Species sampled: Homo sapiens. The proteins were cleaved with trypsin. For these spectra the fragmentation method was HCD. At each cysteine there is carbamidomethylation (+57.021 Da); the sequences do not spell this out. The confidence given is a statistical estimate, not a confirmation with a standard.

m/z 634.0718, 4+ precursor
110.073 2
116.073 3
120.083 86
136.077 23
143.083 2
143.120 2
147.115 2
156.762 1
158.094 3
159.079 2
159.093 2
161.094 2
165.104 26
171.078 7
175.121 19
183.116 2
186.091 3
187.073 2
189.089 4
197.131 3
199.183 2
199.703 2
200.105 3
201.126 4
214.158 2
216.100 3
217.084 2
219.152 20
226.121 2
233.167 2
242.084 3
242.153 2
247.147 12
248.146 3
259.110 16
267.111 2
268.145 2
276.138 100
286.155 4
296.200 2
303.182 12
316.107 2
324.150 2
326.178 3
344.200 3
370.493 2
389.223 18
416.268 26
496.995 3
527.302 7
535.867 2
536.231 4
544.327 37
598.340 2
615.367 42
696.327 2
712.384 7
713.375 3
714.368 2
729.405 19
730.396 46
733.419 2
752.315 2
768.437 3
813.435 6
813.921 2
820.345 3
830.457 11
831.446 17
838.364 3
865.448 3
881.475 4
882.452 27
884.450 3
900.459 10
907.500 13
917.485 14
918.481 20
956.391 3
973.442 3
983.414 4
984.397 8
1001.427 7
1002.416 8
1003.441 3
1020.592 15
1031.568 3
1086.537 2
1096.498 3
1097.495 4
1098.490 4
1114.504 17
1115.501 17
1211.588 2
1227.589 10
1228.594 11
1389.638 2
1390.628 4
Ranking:
1. FQLPDWHTNSYLLSTN[Deamidated]AQLQR	98%
Formula: C114H169N31O35; Calculated mass: 2532.2397 Da; Cleavages seen: 12 of 20; Source protein: Tektin-2 (TEKT2, Q9UIF3); Location: 12-32; Taxon: Homo sapiens; Measured neutral mass: 2532.258 Da
Identified fragments:
- 110.073: imm H
- 120.083: imm F
- 136.077: imm Y
- 158.094: y1-NH3+
- 159.079: N[Deamidated]A-CO internal
- 159.093: imm W
- 161.094: ST-CO internal
- 171.078: ST-H2O internal
- 175.121: y1+
- 183.116: LS-H2O internal
- 187.073: N[Deamidated]A internal
- 189.089: ST internal
- 200.105: AQ internal
- 201.126: LS internal
- 214.158: QL-CO internal
- 216.100: TN internal
- 217.084: TN[Deamidated] internal
- 242.153: QL internal
- 248.146: a2+
- 259.110: b2-NH3+
- 276.138: b2+
- 286.155: y2-NH3+
- 303.182: y2+
- 324.150: WH internal
- 326.178: LPD internal
- 389.223: b3+
- 416.268: y3+
- 527.302: y4-NH3+
- 536.231: PDWH internal
- 544.327: y4+
- 598.340: y5-NH3+
- 615.367: y5+
- 713.375: y6-NH3+
- 730.396: y6+
- 813.435: y7-H2O+
- 831.446: y7+
- 865.448: y15-NH3++
- 900.459: y8-H2O+
- 918.481: y8+
- 1031.568: y9+
- 1389.638: b11+